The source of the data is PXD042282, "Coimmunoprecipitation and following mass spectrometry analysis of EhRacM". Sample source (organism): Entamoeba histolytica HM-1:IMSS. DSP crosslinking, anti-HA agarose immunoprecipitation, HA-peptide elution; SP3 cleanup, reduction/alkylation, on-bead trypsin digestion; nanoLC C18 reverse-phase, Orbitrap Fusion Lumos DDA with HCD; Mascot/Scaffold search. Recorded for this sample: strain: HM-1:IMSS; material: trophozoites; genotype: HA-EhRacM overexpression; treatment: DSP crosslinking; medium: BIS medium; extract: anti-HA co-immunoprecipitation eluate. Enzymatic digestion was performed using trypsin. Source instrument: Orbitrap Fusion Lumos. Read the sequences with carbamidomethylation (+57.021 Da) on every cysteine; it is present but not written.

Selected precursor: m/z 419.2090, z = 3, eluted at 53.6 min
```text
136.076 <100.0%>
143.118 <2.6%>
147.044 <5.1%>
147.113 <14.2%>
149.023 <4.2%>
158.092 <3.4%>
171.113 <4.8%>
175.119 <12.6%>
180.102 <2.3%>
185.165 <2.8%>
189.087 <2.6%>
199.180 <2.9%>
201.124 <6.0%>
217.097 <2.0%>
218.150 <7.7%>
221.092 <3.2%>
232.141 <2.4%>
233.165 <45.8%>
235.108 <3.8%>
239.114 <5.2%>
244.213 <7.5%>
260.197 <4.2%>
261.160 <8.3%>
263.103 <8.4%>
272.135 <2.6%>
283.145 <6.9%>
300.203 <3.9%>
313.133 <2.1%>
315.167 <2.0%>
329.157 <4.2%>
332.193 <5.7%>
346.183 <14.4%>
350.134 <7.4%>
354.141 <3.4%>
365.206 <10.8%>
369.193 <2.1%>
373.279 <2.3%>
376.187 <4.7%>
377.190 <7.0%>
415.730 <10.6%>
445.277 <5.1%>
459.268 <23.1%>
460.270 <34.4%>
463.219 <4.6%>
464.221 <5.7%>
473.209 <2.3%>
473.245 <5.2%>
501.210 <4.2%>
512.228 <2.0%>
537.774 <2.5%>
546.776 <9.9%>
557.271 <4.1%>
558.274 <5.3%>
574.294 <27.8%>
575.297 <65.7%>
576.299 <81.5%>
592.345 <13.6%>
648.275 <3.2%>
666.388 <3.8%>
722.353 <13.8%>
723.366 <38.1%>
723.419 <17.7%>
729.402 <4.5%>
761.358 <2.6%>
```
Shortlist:
- YFDTHFINAK	0.99
Theoretical neutral mass: 1254.6033 Da
Precursor mass error: +1.5 ppm
Bond coverage: 9 of 9
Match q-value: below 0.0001
From protein: Gfo/Idh/MocA-like oxidoreductase N-terminal domain-containing protein (EHI_121900, C4M5D6)
Residues: 99-108
Taxon: Entamoeba histolytica
Residues the ladder does not order: none
Fragment annotation:
```text
136.076 <100.0%> (immonium Y)
143.118 <2.6%> (none)
147.044 <5.1%> (none)
147.113 <14.2%> (y1)
149.023 <4.2%> (none)
158.092 <3.4%> (none)
171.113 <4.8%> (none)
175.119 <12.6%> (none)
180.102 <2.3%> (none)
185.165 <2.8%> (none)
189.087 <2.6%> (none)
199.180 <2.9%> (none)
201.124 <6.0%> (y2-NH3)
217.097 <2.0%> (none)
218.150 <7.7%> (y2)
221.092 <3.2%> (none)
232.141 <2.4%> (none)
233.165 <45.8%> (none)
235.108 <3.8%> (none)
239.114 <5.2%> (none)
244.213 <7.5%> (none)
260.197 <4.2%> (none)
261.160 <8.3%> (none)
263.103 <8.4%> (none)
272.135 <2.6%> (none)
283.145 <6.9%> (a2)
300.203 <3.9%> (none)
313.133 <2.1%> (none)
315.167 <2.0%> (y3-NH3)
329.157 <4.2%> (none)
332.193 <5.7%> (y3)
346.183 <14.4%> (none)
350.134 <7.4%> (none)
354.141 <3.4%> (DTH internal)
365.206 <10.8%> (y6²⁺)
369.193 <2.1%> (none)
373.279 <2.3%> (none)
376.187 <4.7%> (none)
377.190 <7.0%> (none)
415.730 <10.6%> (y7²⁺)
445.277 <5.1%> (y4)
459.268 <23.1%> (none)
460.270 <34.4%> (none)
463.219 <4.6%> (none)
464.221 <5.7%> (none)
473.209 <2.3%> (none)
473.245 <5.2%> (y8²⁺)
501.210 <4.2%> (FDTH internal)
512.228 <2.0%> (none)
537.774 <2.5%> (y9-H2O²⁺)
546.776 <9.9%> (y9²⁺)
557.271 <4.1%> (none)
558.274 <5.3%> (none)
574.294 <27.8%> (none)
575.297 <65.7%> (none)
576.299 <81.5%> (none)
592.345 <13.6%> (y5)
648.275 <3.2%> (none)
666.388 <3.8%> (none)
722.353 <13.8%> (none)
723.366 <38.1%> (none)
723.419 <17.7%> (none)
729.402 <4.5%> (y6)
761.358 <2.6%> (none)
```
Apparently also in the isolation window: LFDIGNR [z=2] - y1 175.119, b2 261.160, y3 346.183, b3 376.187, y4 459.268, y5 574.294